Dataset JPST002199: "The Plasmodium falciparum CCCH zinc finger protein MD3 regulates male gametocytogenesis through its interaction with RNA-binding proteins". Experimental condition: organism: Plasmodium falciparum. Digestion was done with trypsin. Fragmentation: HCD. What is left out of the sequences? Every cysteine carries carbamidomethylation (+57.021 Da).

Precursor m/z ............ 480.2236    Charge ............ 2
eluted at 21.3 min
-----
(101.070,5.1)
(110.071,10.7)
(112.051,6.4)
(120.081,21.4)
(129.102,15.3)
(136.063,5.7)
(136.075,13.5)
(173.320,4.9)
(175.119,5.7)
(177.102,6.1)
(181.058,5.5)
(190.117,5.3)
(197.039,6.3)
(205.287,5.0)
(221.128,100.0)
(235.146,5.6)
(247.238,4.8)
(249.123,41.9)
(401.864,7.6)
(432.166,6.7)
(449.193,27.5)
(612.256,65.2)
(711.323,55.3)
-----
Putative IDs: {"TFVYGGCR": 0.99}
Chemical formula: C42H62N12O12S; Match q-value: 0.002; Precursor neutral mass: 958.433 Da
What each peak is:
120.08	immonium F
136.08	immonium Y
175.12	y1
221.13	a2
249.12	b2
432.17	y4-NH3
449.19	y4
612.26	y5
711.32	y6